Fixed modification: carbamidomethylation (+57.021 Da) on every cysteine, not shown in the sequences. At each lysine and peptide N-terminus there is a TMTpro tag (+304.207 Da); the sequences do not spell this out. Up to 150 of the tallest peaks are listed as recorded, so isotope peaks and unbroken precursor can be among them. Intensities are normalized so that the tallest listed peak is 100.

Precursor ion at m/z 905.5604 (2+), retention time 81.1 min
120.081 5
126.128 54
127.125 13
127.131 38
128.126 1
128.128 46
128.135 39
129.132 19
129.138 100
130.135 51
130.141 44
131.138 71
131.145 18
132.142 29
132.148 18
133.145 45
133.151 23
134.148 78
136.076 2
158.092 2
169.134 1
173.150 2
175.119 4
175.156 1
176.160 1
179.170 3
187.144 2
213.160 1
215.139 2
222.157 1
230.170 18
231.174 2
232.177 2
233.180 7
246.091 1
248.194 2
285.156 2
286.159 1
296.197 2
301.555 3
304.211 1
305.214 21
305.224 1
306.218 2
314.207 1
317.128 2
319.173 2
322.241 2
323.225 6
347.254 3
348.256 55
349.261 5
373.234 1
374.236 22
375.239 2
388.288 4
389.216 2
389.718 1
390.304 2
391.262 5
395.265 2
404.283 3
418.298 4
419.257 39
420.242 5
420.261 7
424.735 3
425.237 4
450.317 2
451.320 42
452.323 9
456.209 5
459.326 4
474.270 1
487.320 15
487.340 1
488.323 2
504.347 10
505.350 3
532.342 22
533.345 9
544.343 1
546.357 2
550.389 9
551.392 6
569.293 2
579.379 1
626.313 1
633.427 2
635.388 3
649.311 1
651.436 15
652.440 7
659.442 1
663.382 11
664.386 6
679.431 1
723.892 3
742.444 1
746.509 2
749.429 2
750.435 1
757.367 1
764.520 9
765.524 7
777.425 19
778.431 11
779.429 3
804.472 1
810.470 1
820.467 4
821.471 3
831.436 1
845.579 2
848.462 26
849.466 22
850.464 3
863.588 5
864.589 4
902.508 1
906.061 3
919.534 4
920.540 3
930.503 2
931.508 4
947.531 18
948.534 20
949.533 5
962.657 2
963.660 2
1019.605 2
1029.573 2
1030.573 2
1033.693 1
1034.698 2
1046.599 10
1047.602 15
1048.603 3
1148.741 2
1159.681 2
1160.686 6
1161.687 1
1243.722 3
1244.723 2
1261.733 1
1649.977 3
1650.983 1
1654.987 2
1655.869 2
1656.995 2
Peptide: NLMNAVVLTVK
Probability correct: 99%
PTMs: only the fixed ones | Formula: C69[13C]14H146N16[15N]4O21S | Monoisotopic mass: 1809.1043 Da | Mass error: +1.1 ppm | Explained intensity: 79% | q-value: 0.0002 | Protein match: Catenin alpha-2 (Ctnna2, A0ABK0LFY4) | Residues: 884-894 | Taxon: Rattus norvegicus | Measured neutral mass: 1809.106 Da
Explained peaks: 451.320 is y1 +K; 550.389 is y2 +V; 651.436 is y3 +T; 764.520 is y4 +L; 863.588 is y5 +V; 962.657 is y6 +V; 1033.693 is y7 +A; 419.257 is b1 +N; 532.342 is b2 +L; 663.382 is b3 +M; 777.425 is b4 +N; 848.462 is b5 +A; 947.531 is b6 +V; 1046.599 is b7 +V; 1159.681 is b8 +L; 633.427 is y3-H2O; 746.509 is y4-H2O; 845.579 is y5-H2O; 831.436 is b5-NH3; 930.503 is b6-NH3; 1029.573 is b7-NH3; 391.262 is a1; 504.347 is a2; 635.388 is a3; 749.429 is a4; 820.467 is a5; 919.534 is a6; 187.144 is int LT-CO; 213.160 is int VL; 215.139 is int LT; 246.091 is int MN; 285.156 is int NAV; 296.197 is int VLT-H2O; 314.207 is int VLT; 317.128 is int MNA; 305.214 is cleaved tag; 126.128 is reporter ion; 127.125 is reporter ion; 127.131 is reporter ion; 128.126 is reporter ion; 128.128 is reporter ion; 128.135 is reporter ion; 129.132 is reporter ion; 129.138 is reporter ion; 130.135 is reporter ion; 130.141 is reporter ion; 131.138 is reporter ion; 131.145 is reporter ion; 132.142 is reporter ion; 132.148 is reporter ion; 133.145 is reporter ion; 133.151 is reporter ion; 134.148 is reporter ion; 306.218 is cleaved tag iso1; 420.261 is b1 iso1; 452.323 is y1 iso1; 505.350 is a2 iso1; 533.345 is b2 iso1; 551.392 is y2 iso1; 652.440 is y3 iso1; 664.386 is b3 iso1; 750.435 is a4 iso1; 765.524 is y4 iso1; 778.431 is b4 iso1; 779.429 is b4 iso2; 821.471 is a5 iso1; 849.466 is b5 iso1; 850.464 is b5 iso2; 864.589 is y5 iso1; 920.540 is a6 iso1; 948.534 is b6 iso1; 949.533 is b6 iso2; 963.660 is y6 iso1; 1030.573 is b7-NH3 iso1

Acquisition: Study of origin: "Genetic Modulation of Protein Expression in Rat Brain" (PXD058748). In terms of species, the sample is from Rattus norvegicus. Experimental condition: material: whole brain. Digestion protease: trypsin. These are HCD spectra acquired on Orbitrap Fusion.